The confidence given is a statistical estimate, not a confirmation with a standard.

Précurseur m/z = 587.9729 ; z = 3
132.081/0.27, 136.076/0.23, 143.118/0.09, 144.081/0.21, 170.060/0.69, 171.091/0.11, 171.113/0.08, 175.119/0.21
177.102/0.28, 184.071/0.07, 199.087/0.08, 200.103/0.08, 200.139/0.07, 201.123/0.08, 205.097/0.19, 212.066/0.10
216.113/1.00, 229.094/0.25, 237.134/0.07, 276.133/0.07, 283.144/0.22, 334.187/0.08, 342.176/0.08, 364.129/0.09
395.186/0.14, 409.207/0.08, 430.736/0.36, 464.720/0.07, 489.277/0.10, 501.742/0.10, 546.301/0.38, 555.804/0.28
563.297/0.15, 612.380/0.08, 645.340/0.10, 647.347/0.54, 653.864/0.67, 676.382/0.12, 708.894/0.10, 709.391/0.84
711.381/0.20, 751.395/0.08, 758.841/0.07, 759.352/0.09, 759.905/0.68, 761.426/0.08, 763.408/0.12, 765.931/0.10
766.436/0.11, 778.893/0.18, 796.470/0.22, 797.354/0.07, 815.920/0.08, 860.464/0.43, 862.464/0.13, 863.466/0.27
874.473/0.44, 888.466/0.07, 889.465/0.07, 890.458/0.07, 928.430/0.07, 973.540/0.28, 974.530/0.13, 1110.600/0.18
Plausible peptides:
1) [+57.0215]-WPDPVHVNITGGGVTR, fair, 80%
Peak identities:
- 175.119: y1+
- 201.123: internal VT
- 216.113: a1+
- 237.134: internal VH
- 334.187: internal PVH
- 395.186: b6++
- 409.207: internal PDPV
- 489.277: y5+
- 501.742: b8++
- 546.301: y6+
- 555.804: y11++
- 647.347: y7+
- 653.864: y13++
- 711.381: y14++
- 751.395: y15-NH3++
- 759.905: y15++
- 874.473: y9+
- 973.540: y10+
- 1110.600: y11+

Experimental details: Recorded for this sample: organism: Synechococcus; treatment: cyanophage infection. Enzyme: trypsin. Spectra from Q Exactive, fragmentation method HCD.